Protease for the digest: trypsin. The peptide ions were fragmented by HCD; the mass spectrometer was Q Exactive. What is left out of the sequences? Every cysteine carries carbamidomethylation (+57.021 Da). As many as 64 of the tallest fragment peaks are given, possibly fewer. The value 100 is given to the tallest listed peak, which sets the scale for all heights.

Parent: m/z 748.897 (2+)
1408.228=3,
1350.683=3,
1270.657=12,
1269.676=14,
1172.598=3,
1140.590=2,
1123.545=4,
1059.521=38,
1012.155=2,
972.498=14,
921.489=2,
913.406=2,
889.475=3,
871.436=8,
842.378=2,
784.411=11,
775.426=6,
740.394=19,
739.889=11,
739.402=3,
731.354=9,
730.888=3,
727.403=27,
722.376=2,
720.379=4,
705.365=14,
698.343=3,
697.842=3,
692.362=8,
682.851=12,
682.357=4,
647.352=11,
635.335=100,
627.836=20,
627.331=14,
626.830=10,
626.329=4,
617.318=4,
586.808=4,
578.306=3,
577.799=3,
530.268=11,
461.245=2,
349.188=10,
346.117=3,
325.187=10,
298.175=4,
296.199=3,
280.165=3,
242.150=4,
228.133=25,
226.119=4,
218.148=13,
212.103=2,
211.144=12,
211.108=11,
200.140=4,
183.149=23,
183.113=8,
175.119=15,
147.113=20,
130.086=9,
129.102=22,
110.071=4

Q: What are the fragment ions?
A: 147.113 y1 | 218.148 y2 | 349.188 y3 | 647.352 y6 | 784.411 y7 | 871.436 y8 | 972.498 y9 | 1059.521 y10 | 530.268 y10(2+) | 1172.598 y11 | 586.808 y11(2+) | 1269.676 y12 | 635.335 y12(2+) | 692.362 y13(2+) | 228.133 b2 | 325.187 b3 | 1350.683 b13 | 129.102 y1-H2O | 130.086 y1-NH3 | 577.799 y11-H2O(2+) | 578.306 y11-NH3(2+) | 626.329 y12-H2O(2+) | 626.830 y12-NH3(2+) | 211.108 b2-NH3 | 200.140 a2 | 739.889 precursor-H2O(2+) | 740.394 precursor-NH3(2+) | 183.149 internal-PL-CO | 211.144 internal-PL | 212.103 internal-NP | 242.150 internal-LQ | 280.165 internal-PLS-H2O | 298.175 internal-PLS | 110.071 imm. H | 627.331 y12-NH3(2+) isotope | 627.836 y12-NH3(2+) 2nd isotope

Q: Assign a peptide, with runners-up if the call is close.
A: LNPLSTSHGLQMAK
Reliability: firm